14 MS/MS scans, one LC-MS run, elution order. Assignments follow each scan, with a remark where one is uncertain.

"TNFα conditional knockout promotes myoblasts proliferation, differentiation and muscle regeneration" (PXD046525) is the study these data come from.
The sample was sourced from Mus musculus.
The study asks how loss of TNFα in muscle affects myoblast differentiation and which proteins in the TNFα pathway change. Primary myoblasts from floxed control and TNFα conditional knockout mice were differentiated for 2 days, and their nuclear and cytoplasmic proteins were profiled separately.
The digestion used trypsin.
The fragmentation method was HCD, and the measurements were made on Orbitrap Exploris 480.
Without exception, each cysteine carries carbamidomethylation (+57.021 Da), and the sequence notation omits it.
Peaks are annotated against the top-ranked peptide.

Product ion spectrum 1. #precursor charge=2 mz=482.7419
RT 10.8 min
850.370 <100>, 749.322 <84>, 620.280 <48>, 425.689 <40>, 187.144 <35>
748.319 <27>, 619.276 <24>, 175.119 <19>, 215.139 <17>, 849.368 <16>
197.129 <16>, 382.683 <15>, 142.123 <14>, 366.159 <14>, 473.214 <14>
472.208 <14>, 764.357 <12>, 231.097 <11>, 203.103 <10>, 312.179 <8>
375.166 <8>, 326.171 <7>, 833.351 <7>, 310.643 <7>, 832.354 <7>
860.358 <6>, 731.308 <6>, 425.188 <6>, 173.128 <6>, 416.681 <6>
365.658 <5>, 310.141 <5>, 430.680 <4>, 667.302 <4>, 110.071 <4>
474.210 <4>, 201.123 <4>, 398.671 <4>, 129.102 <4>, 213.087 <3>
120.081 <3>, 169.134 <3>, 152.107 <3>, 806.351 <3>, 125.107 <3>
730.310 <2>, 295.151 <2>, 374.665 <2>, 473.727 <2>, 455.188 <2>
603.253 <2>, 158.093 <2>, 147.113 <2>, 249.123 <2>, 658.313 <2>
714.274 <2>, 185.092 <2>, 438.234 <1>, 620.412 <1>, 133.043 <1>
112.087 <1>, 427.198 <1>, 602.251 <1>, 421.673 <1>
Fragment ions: y1-H2O at 129.102 | y1 at 147.113 | a2 at 173.128 | b2 at 201.123 | y6 2+ at 382.683 | y3 at 438.234 | y5 at 667.302 | y6 at 764.357
Match: LSPNDQYK (0.90)
Probable co-eluting peptide: ITEFCHR [z=2] - y1 at 175.119 | b2 at 215.139 | y2 at 312.179 | y3 at 472.208 | y4 at 619.276 | y5 at 748.319 | y6 at 849.368

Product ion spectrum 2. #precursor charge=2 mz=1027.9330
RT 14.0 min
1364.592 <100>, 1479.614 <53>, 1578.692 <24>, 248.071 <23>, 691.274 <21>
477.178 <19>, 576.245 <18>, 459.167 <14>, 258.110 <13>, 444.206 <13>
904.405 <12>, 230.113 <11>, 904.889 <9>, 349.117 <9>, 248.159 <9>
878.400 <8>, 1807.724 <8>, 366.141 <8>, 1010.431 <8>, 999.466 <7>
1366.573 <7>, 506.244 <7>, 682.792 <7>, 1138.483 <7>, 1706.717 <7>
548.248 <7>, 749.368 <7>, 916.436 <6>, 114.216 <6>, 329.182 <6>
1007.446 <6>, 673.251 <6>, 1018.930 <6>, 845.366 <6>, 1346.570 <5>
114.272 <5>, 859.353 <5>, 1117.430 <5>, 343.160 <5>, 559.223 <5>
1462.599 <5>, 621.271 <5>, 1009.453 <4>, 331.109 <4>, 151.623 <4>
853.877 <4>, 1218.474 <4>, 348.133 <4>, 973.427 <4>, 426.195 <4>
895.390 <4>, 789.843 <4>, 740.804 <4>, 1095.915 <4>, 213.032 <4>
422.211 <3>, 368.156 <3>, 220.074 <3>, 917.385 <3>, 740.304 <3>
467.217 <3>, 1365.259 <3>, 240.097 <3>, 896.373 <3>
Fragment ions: a2 at 220.074 | internal TQ at 230.113 | b2 at 248.071 | y2 at 248.159 | internal TQV at 329.182 | b3-H2O at 331.109 | internal QVD at 343.160 | b3 at 349.117 | internal TQVD at 444.206 | b4-H2O at 459.167 | b4 at 477.178 | y4 at 506.244 | a5 at 548.248 | b5-NH3 at 559.223 | b5 at 576.245 | y5 at 621.271 | b6-H2O at 673.251 | y11 2+ at 682.792 | b6 at 691.274 | y12 2+ at 740.304 | y12 2+ isotope at 740.804 | y6 at 749.368 | y13 2+ at 789.843 | y14-NH3 2+ at 845.366 | y14 2+ at 853.877 | y7 at 878.400 | y15-H2O 2+ at 895.390 | y15 2+ at 904.405 | b8 at 917.385 | y8 at 1007.446 | parent-H2O 2+ at 1018.930 | y9 at 1138.483 | y11-H2O at 1346.570 | y11 at 1364.592 | y12-NH3 at 1462.599 | y12 at 1479.614 | y13 at 1578.692 | y14 at 1706.717 | b15 at 1807.724
Match: SCTQVDPEMEEKDEETK (0.99)

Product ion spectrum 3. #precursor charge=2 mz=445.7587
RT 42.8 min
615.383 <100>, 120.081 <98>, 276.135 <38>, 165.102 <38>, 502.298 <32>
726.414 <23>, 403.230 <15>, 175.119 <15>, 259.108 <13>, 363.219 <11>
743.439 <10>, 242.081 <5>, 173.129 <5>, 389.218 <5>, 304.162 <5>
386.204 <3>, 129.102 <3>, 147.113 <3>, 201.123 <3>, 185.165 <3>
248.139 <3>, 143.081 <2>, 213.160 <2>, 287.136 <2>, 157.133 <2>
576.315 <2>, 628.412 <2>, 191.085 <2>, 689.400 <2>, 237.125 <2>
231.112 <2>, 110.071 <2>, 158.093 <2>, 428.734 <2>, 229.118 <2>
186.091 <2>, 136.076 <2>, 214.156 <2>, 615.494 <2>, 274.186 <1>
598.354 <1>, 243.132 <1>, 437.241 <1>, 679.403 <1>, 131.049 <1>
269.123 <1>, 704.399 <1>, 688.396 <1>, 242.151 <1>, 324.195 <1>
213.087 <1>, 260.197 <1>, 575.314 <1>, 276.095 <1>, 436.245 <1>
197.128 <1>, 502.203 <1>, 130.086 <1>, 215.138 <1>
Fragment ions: immonium F at 120.081 | y1-NH3 at 158.093 | y1 at 175.119 | internal LV-CO at 185.165 | internal VE-CO at 201.123 | internal LV at 213.160 | internal QL-CO at 214.156 | internal VE at 229.118 | internal QL at 242.151 | a2 at 248.139 | b2-NH3 at 259.108 | b2 at 276.135 | y2-NH3 at 287.136 | y2 at 304.162 | y6-H2O 2+ at 363.219 | y3-NH3 at 386.204 | b3 at 389.218 | y3 at 403.230 | parent-NH3 2+ at 437.241 | y4 at 502.298 | y5-NH3 at 598.354 | y5 at 615.383 | y6-NH3 at 726.414 | y6 at 743.439
Match: FQLVVER (0.99)

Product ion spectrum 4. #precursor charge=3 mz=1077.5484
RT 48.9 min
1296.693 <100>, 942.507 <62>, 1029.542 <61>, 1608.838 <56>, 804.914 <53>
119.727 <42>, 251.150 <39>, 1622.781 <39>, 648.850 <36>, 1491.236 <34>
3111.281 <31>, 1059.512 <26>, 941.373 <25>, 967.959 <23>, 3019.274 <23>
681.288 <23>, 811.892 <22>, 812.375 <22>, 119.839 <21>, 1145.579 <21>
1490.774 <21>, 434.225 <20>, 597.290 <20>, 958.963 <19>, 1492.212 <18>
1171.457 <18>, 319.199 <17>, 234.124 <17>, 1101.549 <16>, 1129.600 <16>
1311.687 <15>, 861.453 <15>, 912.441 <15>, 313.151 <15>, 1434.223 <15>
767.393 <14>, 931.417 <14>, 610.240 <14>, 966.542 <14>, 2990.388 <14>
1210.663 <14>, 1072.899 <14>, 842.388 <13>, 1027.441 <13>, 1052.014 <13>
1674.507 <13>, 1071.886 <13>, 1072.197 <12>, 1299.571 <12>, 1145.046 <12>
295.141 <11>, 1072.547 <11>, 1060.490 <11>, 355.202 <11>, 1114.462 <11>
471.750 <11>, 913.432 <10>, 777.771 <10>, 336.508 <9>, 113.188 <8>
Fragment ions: b2 at 251.150 | internal PSQ-H2O at 295.141 | internal PSQ at 313.151 | y9 2+ at 471.750 | b5 at 610.240 | y13 2+ at 648.850 | b6 at 681.288 | y16 2+ at 804.914 | b14 2+ at 811.892 | y17 2+ at 861.453 | b8 at 941.373 | y9 at 942.507 | b17-H2O 2+ at 958.963 | y19 2+ at 966.542 | b17 2+ at 967.959 | y10 at 1029.542 | b19 2+ at 1052.014 | b20 2+ at 1101.549 | b21 2+ at 1145.046 | b10 at 1171.457 | y13 at 1296.693 | b11 at 1299.571 | y16 at 1608.838 | b14 at 1622.781
Match: LHDDEAMETEKPLLPSQPAVSPQASTPVSR (0.90)

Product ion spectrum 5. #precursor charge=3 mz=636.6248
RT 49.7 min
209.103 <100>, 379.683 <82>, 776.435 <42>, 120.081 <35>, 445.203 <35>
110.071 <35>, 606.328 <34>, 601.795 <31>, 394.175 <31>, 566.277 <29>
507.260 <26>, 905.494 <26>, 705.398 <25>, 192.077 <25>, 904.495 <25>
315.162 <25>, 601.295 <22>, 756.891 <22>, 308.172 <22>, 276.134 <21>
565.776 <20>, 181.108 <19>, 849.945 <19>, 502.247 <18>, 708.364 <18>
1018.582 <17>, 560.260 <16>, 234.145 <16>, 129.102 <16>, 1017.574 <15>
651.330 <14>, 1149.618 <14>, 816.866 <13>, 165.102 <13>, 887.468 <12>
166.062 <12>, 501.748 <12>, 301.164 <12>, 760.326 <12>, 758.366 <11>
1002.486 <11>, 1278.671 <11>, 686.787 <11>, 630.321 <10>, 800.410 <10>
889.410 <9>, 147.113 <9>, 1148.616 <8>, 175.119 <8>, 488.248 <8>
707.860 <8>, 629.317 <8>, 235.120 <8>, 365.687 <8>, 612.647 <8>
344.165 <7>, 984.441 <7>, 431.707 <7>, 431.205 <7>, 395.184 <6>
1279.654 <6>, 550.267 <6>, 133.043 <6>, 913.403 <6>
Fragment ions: immonium H at 110.071 | immonium F at 120.081 | immonium C(cam) at 133.043 | y1 at 175.119 | b2 at 276.134 | y4 at 560.260 | y11 2+ at 686.787 | y12 2+ at 760.326 | y13 2+ at 816.866 | y7 at 913.403 | y8 at 984.441
Match: FQLFMQEAESHPQCR (0.90)
Probable co-eluting peptide: AHVSPHEMLQAVVLCSK [z=3] - y1 at 147.113 | b2 at 209.103 | y2 at 234.145 | b3 at 308.172 | y3 at 394.175 | y4 at 507.260 | y5 at 606.328 | b6 at 629.317 | y6 at 705.398 | y7 at 776.435 | y8 at 904.495 | b9 at 1002.486 | y9 at 1017.574 | y10 at 1148.616

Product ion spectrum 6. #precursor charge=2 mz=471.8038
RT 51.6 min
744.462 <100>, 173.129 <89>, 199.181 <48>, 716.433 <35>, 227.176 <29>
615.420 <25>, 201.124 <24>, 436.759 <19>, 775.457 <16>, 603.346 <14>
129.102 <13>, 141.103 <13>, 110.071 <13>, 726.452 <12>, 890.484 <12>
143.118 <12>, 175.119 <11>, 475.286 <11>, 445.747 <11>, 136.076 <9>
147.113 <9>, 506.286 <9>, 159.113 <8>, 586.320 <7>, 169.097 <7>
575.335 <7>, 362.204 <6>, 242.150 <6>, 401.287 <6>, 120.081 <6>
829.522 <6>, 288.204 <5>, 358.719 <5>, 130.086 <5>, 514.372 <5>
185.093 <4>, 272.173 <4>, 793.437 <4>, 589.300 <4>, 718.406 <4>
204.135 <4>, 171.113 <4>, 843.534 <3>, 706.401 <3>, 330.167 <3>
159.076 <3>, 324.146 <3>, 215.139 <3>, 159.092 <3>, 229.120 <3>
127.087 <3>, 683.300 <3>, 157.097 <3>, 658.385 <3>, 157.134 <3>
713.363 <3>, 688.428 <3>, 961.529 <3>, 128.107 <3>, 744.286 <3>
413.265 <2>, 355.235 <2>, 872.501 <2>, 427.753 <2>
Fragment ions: y1-H2O at 129.102 | y1-NH3 at 130.086 | y1 at 147.113 | a2 at 199.181 | y2 at 204.135 | b2 at 227.176 | internal LIQ at 355.235 | y7 2+ at 358.719 | y4 at 362.204 | y5 at 475.286 | y6-NH3 at 586.320 | y6 at 603.346 | y7 at 716.433 | y8 at 829.522
Match: LLIQLSAGK (0.99)
Probable co-eluting peptide: TVETLLLR [z=2] - y1 at 175.119 | b2 at 201.124 | y2 at 288.204 | b3 at 330.167 | y3 at 401.287 | y4 at 514.372 | y5 at 615.420 | y6 at 744.462 | y7 at 843.534

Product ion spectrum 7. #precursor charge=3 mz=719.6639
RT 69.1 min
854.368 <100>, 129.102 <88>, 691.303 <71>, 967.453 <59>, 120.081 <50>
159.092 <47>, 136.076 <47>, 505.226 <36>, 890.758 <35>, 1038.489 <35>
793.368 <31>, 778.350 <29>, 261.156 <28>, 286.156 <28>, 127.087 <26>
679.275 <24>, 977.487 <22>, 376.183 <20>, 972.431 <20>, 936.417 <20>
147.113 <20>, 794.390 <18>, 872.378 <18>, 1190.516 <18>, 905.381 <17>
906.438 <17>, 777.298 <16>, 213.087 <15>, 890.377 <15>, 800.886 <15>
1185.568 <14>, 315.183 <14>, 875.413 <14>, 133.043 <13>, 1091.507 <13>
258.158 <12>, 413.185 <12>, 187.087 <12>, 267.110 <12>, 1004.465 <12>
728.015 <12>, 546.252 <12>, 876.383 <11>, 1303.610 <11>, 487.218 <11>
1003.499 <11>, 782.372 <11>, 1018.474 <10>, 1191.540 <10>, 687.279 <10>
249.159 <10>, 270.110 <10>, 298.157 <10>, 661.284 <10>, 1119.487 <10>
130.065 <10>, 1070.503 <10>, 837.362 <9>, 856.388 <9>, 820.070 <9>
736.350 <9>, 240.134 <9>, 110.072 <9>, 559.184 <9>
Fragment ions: immonium F at 120.081 | y1-H2O at 129.102 | immonium C(cam) at 133.043 | immonium Y at 136.076 | y1 at 147.113 | immonium W at 159.092 | a2 at 258.158 | y2 at 261.156 | internal PGD at 270.110 | b2 at 286.156 | internal WK at 315.183 | y3 at 376.183 | y4-H2O at 487.218 | y4 at 505.226 | internal PGDEC at 559.184 | y5 at 691.303 | b7-H2O at 794.390 | y6 at 854.368 | y14 2+ at 872.378 | y15 2+ at 936.417 | y7 at 967.453 | b8 at 972.431 | y8 at 1038.489 | b9 at 1119.487 | y9 at 1185.568 | b10 at 1190.516 | b11 at 1303.610
Match: VWKPGDECFALYWEDNK (0.99)

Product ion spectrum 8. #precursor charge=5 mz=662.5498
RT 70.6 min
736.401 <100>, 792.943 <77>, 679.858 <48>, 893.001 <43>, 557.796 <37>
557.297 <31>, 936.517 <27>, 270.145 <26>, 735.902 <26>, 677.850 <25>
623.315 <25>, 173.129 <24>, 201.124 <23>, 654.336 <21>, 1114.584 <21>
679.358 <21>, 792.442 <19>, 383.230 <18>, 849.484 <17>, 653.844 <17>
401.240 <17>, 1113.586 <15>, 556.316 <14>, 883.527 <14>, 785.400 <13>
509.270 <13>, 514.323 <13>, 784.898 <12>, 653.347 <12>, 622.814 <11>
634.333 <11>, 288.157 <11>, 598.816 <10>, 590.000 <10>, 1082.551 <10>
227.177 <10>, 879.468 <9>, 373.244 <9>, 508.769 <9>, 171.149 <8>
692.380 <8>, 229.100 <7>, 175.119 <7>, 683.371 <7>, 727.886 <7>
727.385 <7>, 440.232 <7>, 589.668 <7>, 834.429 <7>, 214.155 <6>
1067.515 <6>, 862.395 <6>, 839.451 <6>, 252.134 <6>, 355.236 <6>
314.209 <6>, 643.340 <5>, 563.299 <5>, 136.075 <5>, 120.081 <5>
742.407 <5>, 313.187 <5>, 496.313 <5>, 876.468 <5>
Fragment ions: immonium Y at 136.075 | a2 at 171.149 | b3 at 313.187 | y10 2+ at 563.299 | y11 2+ at 598.816 | y12 2+ at 634.333 | y13 2+ at 677.850 | b6 at 683.371 | y14 2+ at 727.385 | y14 2+ isotope at 727.886 | y15 2+ at 784.898 | y15 2+ isotope at 785.400 | y16 2+ at 834.429
Match: VVNLEQPLCKPYTVVDVSAAMASEHLGRPK (0.90)
Probable co-eluting peptide: LSSLIILMPHHVEPLER [z=3] - y1 at 175.119 | b2 at 201.124 | b3 at 288.157 | b4 at 401.240 | b5 at 514.323 | y5 at 643.340 | y6 at 742.407 | y7 at 879.468 | y9 at 1113.586

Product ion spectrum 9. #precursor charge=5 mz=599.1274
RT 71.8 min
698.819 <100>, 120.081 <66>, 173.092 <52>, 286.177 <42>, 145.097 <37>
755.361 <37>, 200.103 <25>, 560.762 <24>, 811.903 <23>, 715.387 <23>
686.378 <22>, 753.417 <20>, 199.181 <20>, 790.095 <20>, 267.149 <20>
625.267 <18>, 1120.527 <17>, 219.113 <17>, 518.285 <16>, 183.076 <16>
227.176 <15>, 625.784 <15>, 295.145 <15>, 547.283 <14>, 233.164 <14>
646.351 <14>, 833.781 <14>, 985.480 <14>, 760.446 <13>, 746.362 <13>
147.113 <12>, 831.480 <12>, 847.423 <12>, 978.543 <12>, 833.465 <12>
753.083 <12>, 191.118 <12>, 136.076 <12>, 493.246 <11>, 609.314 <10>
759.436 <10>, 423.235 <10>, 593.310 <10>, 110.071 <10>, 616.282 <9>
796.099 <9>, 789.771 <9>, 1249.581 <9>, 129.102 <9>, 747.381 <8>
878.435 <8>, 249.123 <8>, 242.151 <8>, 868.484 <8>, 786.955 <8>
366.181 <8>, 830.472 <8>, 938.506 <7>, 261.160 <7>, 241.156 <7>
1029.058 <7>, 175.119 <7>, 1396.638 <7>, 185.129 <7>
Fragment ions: immonium H at 110.071 | immonium F at 120.081 | y1-H2O at 129.102 | immonium Y at 136.076 | y1 at 147.113 | b2-NH3 at 183.076 | b2 at 200.103 | y18 3+ at 686.378 | y19 3+ at 715.387 | y20 3+ at 753.083 | y20 3+ isotope at 753.417 | y14 2+ at 786.955 | y22 3+ at 833.465 | y15 2+ at 868.484 | y18 2+ at 1029.058
Match: AQFFLQLSPSHYALLHYHHGAVTLLK (0.90)

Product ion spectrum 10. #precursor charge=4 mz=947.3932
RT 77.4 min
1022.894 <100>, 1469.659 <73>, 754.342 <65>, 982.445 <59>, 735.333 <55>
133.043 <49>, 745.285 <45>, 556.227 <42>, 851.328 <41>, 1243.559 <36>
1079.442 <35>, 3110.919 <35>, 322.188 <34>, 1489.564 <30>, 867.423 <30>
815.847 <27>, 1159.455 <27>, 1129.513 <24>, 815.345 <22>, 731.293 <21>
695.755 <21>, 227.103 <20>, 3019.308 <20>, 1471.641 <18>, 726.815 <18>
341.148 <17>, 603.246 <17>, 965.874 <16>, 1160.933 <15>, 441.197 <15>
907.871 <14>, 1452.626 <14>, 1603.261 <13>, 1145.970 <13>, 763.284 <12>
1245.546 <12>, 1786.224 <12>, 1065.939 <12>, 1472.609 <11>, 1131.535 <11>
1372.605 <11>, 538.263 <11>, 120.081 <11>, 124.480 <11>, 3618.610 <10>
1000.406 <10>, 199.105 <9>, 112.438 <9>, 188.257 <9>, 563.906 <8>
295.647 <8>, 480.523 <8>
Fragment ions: immonium F at 120.081 | immonium C(cam) at 133.043 | internal PE at 227.103 | y2 at 322.188 | internal PEN at 341.148 | internal PDID at 441.197 | y4 at 538.263 | internal PDIDD at 556.227 | internal PENFD at 603.246 | b12 2+ at 695.755 | y12-NH3 2+ at 726.815 | y12 2+ at 735.333 | b13 2+ at 745.285 | y6 at 754.342 | y13 2+ at 815.345 | y13 2+ isotope at 815.847 | b15 2+ at 851.328 | y7 at 867.423 | b16 2+ at 907.871 | y8 at 982.445 | b18 2+ at 1022.894 | b19 2+ at 1079.442 | y9 at 1129.513 | b20 2+ at 1159.455 | y10 at 1243.559 | y11 at 1372.605 | y12-NH3 at 1452.626 | y12 at 1469.659 | b13 at 1489.564
Match: GDACKDDFDHDNVPDIDDICPENFDISETDFR (0.90)

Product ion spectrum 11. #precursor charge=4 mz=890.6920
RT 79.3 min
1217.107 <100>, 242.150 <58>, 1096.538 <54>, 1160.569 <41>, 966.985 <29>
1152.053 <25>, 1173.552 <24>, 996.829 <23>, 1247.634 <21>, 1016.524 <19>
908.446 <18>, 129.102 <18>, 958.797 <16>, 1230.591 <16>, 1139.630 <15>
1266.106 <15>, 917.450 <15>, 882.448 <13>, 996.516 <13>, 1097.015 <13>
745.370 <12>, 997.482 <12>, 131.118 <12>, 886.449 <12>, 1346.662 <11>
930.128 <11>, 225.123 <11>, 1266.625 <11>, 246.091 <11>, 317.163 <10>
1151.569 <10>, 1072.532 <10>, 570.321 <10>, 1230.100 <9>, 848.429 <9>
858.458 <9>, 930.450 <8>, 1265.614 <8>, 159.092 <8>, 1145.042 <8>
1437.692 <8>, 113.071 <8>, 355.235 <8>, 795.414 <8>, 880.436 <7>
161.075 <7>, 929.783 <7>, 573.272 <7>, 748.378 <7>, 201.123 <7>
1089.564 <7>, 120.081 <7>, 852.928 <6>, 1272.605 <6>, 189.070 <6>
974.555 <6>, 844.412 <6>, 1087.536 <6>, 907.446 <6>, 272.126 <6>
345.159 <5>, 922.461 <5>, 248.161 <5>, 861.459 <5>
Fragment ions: immonium F at 120.081 | y1-H2O at 129.102 | a2 at 161.075 | b2 at 189.070 | internal ALG at 242.150 | b3 at 246.091 | y2 at 248.161 | internal GVD at 272.126 | a4 at 317.163 | b4 at 345.159 | internal LALG at 355.235 | b6 at 573.272 | b22 3+ at 745.370 | b10 at 917.450 | y25 3+ at 929.783 | y26 3+ at 958.797 | b20 2+ at 1016.524 | y29 3+ at 1072.532 | y19 2+ at 1145.042 | y20 2+ at 1173.552 | y21 2+ at 1230.100 | y21 2+ isotope at 1230.591 | y22 2+ at 1265.614 | y22 2+ isotope at 1266.106 | y26 2+ at 1437.692
Match: GMGVDIISGSLALGPIHEFHSDEFSETEKEVTK (0.90)

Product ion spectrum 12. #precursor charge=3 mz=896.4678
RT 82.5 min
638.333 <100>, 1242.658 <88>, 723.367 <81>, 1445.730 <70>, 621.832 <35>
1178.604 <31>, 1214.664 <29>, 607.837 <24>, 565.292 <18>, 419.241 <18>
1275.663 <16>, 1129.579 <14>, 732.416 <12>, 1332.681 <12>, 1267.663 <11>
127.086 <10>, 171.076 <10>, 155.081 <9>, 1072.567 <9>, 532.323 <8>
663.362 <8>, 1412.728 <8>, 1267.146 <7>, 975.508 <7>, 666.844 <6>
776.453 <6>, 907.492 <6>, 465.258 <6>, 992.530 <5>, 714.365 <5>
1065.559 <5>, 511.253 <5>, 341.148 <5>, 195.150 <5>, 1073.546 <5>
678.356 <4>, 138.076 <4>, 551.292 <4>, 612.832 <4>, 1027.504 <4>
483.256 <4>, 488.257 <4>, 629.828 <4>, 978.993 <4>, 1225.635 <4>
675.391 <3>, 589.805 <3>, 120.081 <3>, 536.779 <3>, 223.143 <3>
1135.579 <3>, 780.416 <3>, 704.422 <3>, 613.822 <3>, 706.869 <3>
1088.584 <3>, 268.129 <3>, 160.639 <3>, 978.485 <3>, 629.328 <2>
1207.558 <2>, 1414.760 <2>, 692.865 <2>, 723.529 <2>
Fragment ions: immonium F at 120.081 | a2 at 127.086 | b2 at 155.081 | internal P[Oxidation]G at 171.076 | internal P[Oxidation]GP at 268.129 | internal PGAD at 341.148 | y3 at 419.241 | b5 at 465.258 | internal PGADGL at 511.253 | y4 at 532.323 | b12 2+ at 536.779 | b13 2+ at 565.292 | y10 2+ at 589.805 | b14-H2O 2+ at 612.832 | b14 2+ at 621.832 | y11-H2O 2+ at 629.328 | y11-H2O 2+ isotope at 629.828 | y11 2+ at 638.333 | y5 at 663.362 | y12 2+ at 666.844 | b15 2+ at 678.356 | a8 at 704.422 | b16 2+ at 706.869 | y13-H2O 2+ at 714.365 | y13 2+ at 723.367 | b8 at 732.416 | y6 at 776.453 | y7 at 907.492 | y19 2+ at 978.485 | y19 2+ isotope at 978.993 | y9 at 1065.559 | b13 at 1129.579 | y10 at 1178.604 | a14 at 1214.664 | b14-NH3 at 1225.635 | b14 at 1242.658 | y25 2+ at 1267.146 | y11 at 1275.663 | y12 at 1332.681 | b16 at 1412.728 | y13 at 1445.730
Match: GPPGRPGLPGADGLP[Oxidation]GPP[Oxidation]GTMLMLPFR (0.70); or GPPGRPGLPGADGLP[Oxidation]GPPGTM[Oxidation]LMLPFR (0.25)
Positional isomers that this scan does not fully resolve.

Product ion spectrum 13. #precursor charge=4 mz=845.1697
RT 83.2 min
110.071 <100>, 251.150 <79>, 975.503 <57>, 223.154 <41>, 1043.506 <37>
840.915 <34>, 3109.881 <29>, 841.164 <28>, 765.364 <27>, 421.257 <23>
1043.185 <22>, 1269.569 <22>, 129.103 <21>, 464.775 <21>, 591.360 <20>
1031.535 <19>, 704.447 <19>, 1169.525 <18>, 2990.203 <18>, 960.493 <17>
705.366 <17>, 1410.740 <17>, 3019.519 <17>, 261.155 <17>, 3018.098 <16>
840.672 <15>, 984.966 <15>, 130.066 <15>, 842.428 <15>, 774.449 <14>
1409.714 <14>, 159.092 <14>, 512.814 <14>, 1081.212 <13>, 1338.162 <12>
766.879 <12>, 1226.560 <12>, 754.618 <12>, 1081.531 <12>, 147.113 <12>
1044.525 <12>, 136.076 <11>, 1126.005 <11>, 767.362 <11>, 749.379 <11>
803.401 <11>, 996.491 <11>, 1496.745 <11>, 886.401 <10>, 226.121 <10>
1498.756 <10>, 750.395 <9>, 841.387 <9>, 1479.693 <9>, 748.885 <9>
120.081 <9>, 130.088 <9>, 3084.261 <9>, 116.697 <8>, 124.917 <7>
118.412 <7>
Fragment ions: immonium H at 110.071 | immonium F at 120.081 | y1-H2O at 129.103 | y1-NH3 at 130.088 | immonium Y at 136.076 | y1 at 147.113 | immonium W at 159.092 | a2 at 223.154 | b2 at 251.150 | y2 at 261.155 | b8 2+ at 421.257 | b9 2+ at 464.775 | b6 at 591.360 | b7 at 704.447 | y12 2+ at 705.366 | y13 2+ at 748.885 | y6 at 765.364 | b14 2+ at 766.879 | parent-H2O 4+ at 840.672 | parent-NH3 4+ at 840.915 | parent-NH3 4+ isotope at 841.164 | y8 at 975.503 | b17 2+ at 984.966 | y27 3+ at 1043.185 | y12 at 1409.714 | y13 at 1496.745
Match: HLAGVLLHSLSEDCYWSPLSHPLPEFMNK (0.90)

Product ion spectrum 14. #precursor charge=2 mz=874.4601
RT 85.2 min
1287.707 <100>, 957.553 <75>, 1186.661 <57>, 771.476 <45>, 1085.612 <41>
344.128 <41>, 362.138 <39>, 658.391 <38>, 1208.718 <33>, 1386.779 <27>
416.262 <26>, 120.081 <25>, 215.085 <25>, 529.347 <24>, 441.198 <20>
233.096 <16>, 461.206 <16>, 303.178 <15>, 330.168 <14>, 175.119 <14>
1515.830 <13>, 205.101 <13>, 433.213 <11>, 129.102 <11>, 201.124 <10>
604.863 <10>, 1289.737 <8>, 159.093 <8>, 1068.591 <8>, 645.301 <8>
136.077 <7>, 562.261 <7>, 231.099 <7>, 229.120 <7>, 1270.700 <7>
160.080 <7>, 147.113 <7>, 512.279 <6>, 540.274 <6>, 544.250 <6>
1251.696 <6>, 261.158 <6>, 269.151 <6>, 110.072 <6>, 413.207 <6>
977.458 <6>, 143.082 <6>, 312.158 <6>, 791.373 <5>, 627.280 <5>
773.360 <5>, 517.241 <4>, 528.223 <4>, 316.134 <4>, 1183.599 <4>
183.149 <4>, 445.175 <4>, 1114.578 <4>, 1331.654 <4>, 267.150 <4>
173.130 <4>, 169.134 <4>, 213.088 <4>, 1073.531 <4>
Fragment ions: immonium W at 159.093 | internal VT-CO at 173.130 | y1 at 175.119 | internal VT at 201.124 | a2 at 205.101 | internal TE-H2O at 213.088 | b2-H2O at 215.085 | internal EV at 229.120 | internal TE at 231.099 | b2 at 233.096 | y2 at 303.178 | internal TEV-H2O at 312.158 | internal TEV at 330.168 | b3-H2O at 344.128 | b3 at 362.138 | y3 at 416.262 | a4 at 433.213 | b4 at 461.206 | internal TTQW at 517.241 | y4 at 529.347 | b5-H2O at 544.250 | b5 at 562.261 | y5 at 658.391 | y6 at 771.476 | b7-H2O at 773.360 | y7 at 957.553 | y8-NH3 at 1068.591 | y8 at 1085.612 | y9 at 1186.661 | y10 at 1287.707 | y11 at 1386.779 | y12 at 1515.830
Match: MTEVTTQWLEILQR (0.99)